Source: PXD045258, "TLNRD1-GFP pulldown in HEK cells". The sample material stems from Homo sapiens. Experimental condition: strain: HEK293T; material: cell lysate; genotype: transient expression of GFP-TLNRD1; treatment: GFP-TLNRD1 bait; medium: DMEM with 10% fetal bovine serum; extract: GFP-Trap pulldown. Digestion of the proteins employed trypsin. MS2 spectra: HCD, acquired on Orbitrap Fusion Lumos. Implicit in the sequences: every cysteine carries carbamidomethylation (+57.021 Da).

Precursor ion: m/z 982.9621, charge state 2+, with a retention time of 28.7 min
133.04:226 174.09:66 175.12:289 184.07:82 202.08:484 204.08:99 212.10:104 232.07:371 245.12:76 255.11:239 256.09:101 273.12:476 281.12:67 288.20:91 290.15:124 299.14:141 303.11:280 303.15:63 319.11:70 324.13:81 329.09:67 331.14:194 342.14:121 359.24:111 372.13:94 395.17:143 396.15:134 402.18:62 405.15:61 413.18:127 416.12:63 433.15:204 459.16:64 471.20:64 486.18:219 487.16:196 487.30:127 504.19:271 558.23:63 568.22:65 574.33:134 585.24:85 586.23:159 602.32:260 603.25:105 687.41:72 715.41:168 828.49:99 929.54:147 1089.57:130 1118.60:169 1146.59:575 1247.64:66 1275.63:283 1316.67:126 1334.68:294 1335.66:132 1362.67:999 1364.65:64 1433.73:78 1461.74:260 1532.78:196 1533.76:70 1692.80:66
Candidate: NSACAVSEGCTLLS[Formyl]QALR, highly likely, 85%
Modifications: formylation on S14
Elemental formula: C78H133N25O30S2
Precursor error: +0.2 ppm
Cleavages seen: 16 of 17
Protein match: Talin rod domain-containing protein 1 (TLNRD1, Q9H1K6)
Position in protein: 328-345
Observed mass: 1963.910 Da
Residues whose order the peaks leave open: N1-S2
Annotation: 133.04 C(cam) immonium, 174.09 a2, 175.12 y1, 184.07 b2-18, 202.08 b2, 204.08 int AC-28, 232.07 int AC, 245.12 a3, 255.11 b3-18, 256.09 b3-17, 273.12 b3, 288.20 y2, 303.11 int ACA, 319.11 int SAC, 331.14 int CAV, 359.24 y3, 402.18 int ACAV, 405.15 a4, 416.12 b4-17, 433.15 b4, 486.18 b5-18, 487.16 b5-17, 487.30 y4, 504.19 b5, 585.24 b6-18, 586.23 b6-17, 602.32 y5, 603.25 b6, 715.41 y6, 828.49 y7, 929.54 y8, 1089.57 y9, 1146.59 y10, 1275.63 y11, 1362.67 y12, 1461.74 y13, 1532.78 y14, 1692.80 y15